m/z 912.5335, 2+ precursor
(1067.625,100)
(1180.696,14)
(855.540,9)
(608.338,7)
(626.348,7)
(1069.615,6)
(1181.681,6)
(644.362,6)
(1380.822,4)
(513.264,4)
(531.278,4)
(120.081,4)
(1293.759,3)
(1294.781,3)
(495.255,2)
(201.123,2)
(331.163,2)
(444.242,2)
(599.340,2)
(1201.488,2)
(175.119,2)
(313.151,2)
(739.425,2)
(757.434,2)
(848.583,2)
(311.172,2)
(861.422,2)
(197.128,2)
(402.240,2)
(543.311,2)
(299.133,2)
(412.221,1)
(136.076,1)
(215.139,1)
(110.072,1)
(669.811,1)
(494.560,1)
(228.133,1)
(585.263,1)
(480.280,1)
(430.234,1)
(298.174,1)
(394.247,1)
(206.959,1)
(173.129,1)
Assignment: ITTGASLIPDLNLIINR
Match probability: 99%
Chemical formula: C81H142N22O25 | Precursor mass error: +0.4 ppm | Explained intensity: 72% | Bond coverage: 7 of 16 | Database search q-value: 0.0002 | Source protein: Dynein heavy chain at 16F (Dhc16F, Q9VWZ3) | Species: Drosophila melanogaster | Measured neutral mass: 1823.052 Da
Assigned peaks:
(1067.625,100) (y9)
(1180.696,14) (y10)
(855.540,9) (y7)
(608.338,7) (unknown)
(626.348,7) (b7-H2O)
(1069.615,6) (unknown)
(1181.681,6) (unknown)
(644.362,6) (b7)
(1380.822,4) (y12)
(513.264,4) (b6-H2O)
(531.278,4) (b6)
(120.081,4) (unknown)
(1293.759,3) (unknown)
(1294.781,3) (unknown)
(495.255,2) (unknown)
(201.123,2) (int SL)
(331.163,2) (int TTGA)
(444.242,2) (b5)
(599.340,2) (unknown)
(1201.488,2) (unknown)
(175.119,2) (y1)
(313.151,2) (unknown)
(739.425,2) (unknown)
(757.434,2) (unknown)
(848.583,2) (unknown)
(311.172,2) (unknown)
(861.422,2) (unknown)
(197.128,2) (b2-H2O)
(402.240,2) (unknown)
(543.311,2) (unknown)
(299.133,2) (unknown)
(412.221,1) (unknown)
(136.076,1) (unknown)
(215.139,1) (b2)
(110.072,1) (unknown)
(669.811,1) (unknown)
(494.560,1) (unknown)
(228.133,1) (int LN)
(585.263,1) (unknown)
(480.280,1) (unknown)
(430.234,1) (unknown)
(298.174,1) (b3-H2O)
(394.247,1) (unknown)
(206.959,1) (unknown)
(173.129,1) (int SL-CO)

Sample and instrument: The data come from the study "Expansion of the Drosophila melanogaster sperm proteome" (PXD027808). The sample was obtained from Drosophila melanogaster. Recorded for this sample: strain: w1118; material: sperm from seminal vesicles; time: 7 days old; medium: cornmeal medium. Protein digestion was performed with trypsin. Instrument | Q Exactive.